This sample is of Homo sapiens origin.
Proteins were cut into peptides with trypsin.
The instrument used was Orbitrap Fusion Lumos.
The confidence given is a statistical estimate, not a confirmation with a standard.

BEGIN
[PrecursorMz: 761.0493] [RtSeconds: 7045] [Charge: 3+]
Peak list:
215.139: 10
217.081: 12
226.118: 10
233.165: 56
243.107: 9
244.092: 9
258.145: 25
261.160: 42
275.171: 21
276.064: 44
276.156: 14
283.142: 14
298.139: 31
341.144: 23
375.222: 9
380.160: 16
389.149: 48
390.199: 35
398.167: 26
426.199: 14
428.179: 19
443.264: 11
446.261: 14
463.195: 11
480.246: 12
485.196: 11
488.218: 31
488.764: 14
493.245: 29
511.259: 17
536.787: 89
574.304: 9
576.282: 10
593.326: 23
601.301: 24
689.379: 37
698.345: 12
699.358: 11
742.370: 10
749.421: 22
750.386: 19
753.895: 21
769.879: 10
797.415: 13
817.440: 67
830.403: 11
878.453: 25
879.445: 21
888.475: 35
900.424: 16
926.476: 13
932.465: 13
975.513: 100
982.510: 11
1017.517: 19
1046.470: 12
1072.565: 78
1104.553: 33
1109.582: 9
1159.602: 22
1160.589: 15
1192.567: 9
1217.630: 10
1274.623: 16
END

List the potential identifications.
IFYSITGPGADSPPEGVFAVEK 99%

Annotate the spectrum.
[(215.139, "internal IT"), (226.118, "internal PGA"), (233.165, "a2"), (244.092, "internal GAD"), (258.145, "y2-H2O"), (261.160, "b2"), (276.156, "y2"), (283.142, "internal GPGA"), (341.144, "internal PGAD"), (375.222, "y3"), (380.160, "internal FYS-H2O"), (398.167, "internal FYS"), (428.179, "internal PGADS"), (446.261, "y4"), (480.246, "internal PPEGV"), (493.245, "b4-H2O"), (511.259, "b4"), (536.787, "y10^2"), (593.326, "y5"), (601.301, "internal PEGVFA"), (749.421, "y7"), (750.386, "y15^2"), (769.879, "y16-H2O^2"), (878.453, "y8"), (879.445, "b8"), (975.513, "y9"), (1072.565, "y10"), (1104.553, "b11-H2O"), (1159.602, "y11"), (1274.623, "y12")]

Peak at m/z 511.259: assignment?
The m/z 511.259 peak is b4, meaning the first 4 residues (IFYS), charge 1+.

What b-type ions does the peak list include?
b2, b4 and b8.